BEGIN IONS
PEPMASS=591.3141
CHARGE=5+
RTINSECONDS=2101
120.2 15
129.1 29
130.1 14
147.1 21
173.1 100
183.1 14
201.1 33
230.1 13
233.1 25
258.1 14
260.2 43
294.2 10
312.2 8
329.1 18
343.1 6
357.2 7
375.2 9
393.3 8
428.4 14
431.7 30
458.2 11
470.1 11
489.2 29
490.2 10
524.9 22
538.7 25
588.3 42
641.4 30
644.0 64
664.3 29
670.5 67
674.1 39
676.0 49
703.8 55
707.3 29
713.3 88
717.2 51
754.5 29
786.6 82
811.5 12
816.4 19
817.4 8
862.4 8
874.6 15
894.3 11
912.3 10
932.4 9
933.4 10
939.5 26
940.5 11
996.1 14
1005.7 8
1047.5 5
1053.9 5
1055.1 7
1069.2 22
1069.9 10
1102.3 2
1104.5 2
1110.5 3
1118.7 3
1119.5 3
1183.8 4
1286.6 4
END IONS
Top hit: FISRHGLQHEGIFRVSGSQVEVNDIK (99%)
PTMs: none | Theoretical neutral mass: 2951.5366 Da | Cleavages seen: 13 of 25 | From protein: SLIT-ROBO Rho GTPase-activating protein 2 (Srgap2, Q91Z67) | Protein positions: 514-539 | Taxon: Mus musculus | Measured neutral mass: 2951.534 Da | Residues whose order the peaks leave open: F1-H5, G6-L7, H9-E10, G11-S16, G17-S18
Peak assignments: 129.1 [y1-H2O], 147.1 [y1], 233.1 [a2], 260.2 [y2], 357.2 [y3-H2O], 375.2 [y3], 489.2 [y4], 490.2 [y4 isotope], 588.3 [y5], 641.4 [b5], 670.5 [b18^3], 713.3 [b19^3], 717.2 [y6], 811.5 [b7], 816.4 [y7], 817.4 [y7 isotope], 874.6 [y16^2], 933.4 [b16^2], 939.5 [b8], 940.5 [b8 isotope], 996.1 [b18-H2O^2], 1069.2 [b19^2], 1118.7 [b20^2]

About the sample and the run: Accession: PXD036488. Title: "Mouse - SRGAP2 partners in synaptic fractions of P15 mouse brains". The sample derives from Mus musculus. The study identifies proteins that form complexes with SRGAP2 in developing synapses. Enzyme used for proteolysis: trypsin. Note that the data were acquired on Orbitrap Fusion with HCD fragmentation. Fragment m/z values are accurate only to about 0.5.